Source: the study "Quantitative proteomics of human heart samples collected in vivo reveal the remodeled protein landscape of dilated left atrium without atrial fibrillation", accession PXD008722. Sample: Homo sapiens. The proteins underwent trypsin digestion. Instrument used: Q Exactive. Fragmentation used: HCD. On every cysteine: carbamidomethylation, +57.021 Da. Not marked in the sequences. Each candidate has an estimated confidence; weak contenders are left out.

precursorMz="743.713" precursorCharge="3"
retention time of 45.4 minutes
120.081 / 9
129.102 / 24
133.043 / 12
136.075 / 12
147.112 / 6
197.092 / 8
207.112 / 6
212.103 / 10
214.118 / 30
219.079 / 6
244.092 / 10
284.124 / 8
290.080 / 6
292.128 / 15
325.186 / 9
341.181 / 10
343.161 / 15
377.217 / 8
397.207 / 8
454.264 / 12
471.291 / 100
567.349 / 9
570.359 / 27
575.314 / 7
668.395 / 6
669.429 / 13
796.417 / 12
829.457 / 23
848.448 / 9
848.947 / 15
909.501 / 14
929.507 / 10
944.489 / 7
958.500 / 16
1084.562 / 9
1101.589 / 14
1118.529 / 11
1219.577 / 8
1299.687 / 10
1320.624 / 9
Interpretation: VNEPDKLITTCECVVPNLK, 99%
Modified residues: only the fixed ones | Share of listed intensity explained: 72% | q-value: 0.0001 | Taxon: Homo sapiens | Observed mass: 2228.117 Da
What each peak is: 147.112 -> y1 | 471.291 -> y4 | 570.359 -> y5 | 669.429 -> y6 | 829.457 -> y7 | 958.500 -> y8 | 1118.529 -> y9 | 1219.577 -> y10 | 1320.624 -> y11 | 214.118 -> b2 | 343.161 -> b3 | 796.417 -> b7 | 909.501 -> b8 | 129.102 -> y1-H2O | 454.264 -> y4-NH3 | 197.092 -> b2-NH3 | 212.103 -> internal PN | 244.092 -> internal NE | 290.080 -> internal CE | 325.186 -> internal PNL | 341.181 -> internal PDK | 567.349 -> internal PDKLI | 668.395 -> internal PDKLIT | 133.043 -> immonium C(cam)